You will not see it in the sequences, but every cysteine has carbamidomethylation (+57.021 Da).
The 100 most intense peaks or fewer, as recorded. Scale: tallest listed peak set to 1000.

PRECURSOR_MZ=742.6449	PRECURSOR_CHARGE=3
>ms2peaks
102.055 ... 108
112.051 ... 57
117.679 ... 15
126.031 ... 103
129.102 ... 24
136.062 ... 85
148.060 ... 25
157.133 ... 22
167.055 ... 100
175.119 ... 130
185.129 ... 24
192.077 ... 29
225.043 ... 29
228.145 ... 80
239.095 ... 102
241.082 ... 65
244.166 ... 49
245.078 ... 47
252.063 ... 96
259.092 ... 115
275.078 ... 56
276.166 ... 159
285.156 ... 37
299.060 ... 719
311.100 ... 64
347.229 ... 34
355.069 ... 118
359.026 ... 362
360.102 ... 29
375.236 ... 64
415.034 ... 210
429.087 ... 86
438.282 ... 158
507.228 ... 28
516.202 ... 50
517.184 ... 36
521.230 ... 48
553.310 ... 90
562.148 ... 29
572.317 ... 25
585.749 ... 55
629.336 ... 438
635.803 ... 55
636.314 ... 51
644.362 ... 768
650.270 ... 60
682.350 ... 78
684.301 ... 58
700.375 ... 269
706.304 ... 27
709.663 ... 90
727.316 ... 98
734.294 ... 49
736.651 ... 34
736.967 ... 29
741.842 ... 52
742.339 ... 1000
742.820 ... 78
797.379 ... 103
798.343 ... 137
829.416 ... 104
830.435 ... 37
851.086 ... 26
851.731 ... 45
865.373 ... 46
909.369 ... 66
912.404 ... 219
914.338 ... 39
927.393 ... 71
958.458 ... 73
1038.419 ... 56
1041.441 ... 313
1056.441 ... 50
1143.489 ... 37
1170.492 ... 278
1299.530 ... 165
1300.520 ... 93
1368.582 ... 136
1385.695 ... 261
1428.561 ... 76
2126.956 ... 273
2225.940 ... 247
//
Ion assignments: 175.119 [y1 +R] | 276.166 [y2 +T] | 375.236 [y3 +V] | 727.316 [y6 +GS[Phospho]Q] | 798.343 [y7 +A] | 927.393 [y8 +E] | 1056.441 [y9 +E] | 228.145 [b2 +RA] | 438.282 [b4 +PI] | 553.310 [b5 +D] | 682.350 [b6 +E] | 797.379 [b7 +D] | 912.404 [b8 +D] | 1041.441 [b9 +E] | 521.230 [b9++] | 1170.492 [b10 +E] | 585.749 [b10++] | 1299.530 [b11 +E] | 650.270 [b11++] | 572.317 [y5-H3PO4] | 629.336 [y6-H3PO4] | 700.375 [y7-H3PO4] | 829.416 [y8-H3PO4] | 958.458 [y9-H3PO4] | 1038.419 [y9-H2O] | 736.967 [p-NH3+++] | 241.082 [internal EE-H2O] | 245.078 [internal DE] | 259.092 [internal EE] | 360.102 [internal DED] | 102.055 [immonium E]
Top candidate: RAPIDEDDEEEEAGS[Phospho]QVTR, confident, 99%
PTMs: phosphorylation on S15; Formula: C85H137N26O42P; Calculated monoisotopic mass: 2224.9121 Da; Explained intensity: 37%; Bonds covered: 14 of 18; Protein match: TMC domain-containing protein (A0A913XAB1); Protein positions: 721-739; Organism: Exaiptasia diaphana; Observed mass: 2224.913 Da; Residues the ladder does not order: R1-A2, P3-I4, G14-Q16

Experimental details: The sample under study is from Exaiptasia diaphana. Sample conditions: material: whole anemones; extract: TiO2 phosphopeptide enrichment after high pH fractionation. Enzymatic digestion was performed using trypsin. The software merged each recognised isotope cluster into one peak at charge 1.